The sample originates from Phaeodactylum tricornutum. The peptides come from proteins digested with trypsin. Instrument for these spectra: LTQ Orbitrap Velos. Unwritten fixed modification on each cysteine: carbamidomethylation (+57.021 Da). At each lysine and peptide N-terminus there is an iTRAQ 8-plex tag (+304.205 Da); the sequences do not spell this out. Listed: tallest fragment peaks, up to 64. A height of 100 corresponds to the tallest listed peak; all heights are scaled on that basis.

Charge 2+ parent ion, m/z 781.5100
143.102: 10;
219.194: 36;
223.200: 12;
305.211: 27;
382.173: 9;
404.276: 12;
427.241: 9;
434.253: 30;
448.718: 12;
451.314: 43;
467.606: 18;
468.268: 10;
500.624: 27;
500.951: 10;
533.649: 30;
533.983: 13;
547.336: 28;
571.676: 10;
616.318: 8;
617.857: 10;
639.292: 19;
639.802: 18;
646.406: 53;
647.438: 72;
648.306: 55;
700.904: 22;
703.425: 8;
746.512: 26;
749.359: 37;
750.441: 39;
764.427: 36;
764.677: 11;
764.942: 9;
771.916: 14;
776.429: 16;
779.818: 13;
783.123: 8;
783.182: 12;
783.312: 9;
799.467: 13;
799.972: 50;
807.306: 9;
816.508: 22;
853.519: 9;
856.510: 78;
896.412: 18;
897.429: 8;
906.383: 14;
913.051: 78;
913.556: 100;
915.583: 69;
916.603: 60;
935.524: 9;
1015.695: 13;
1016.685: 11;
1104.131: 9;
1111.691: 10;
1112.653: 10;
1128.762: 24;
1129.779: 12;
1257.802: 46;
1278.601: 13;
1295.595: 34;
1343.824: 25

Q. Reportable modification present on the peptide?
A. None.

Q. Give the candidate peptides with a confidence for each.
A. ELVGLVPVK
P(correct): 0.99

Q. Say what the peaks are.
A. 305.21 -> intact tag | 434.25 -> b1 | 451.31 -> y1 | 547.34 -> b2 | 646.41 -> b3 | 647.44 -> y3 | 703.43 -> b4 | 746.51 -> y4 | 816.51 -> b5 | 915.58 -> b6 | 916.60 -> y6 | 1015.70 -> y7 | 1111.69 -> b8 | 1128.76 -> y8

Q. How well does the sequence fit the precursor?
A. Expected m/z 781.5105; deviation -0.6 ppm.

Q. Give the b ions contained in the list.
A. b1, b2, b3, b4, b5, b6 and b8.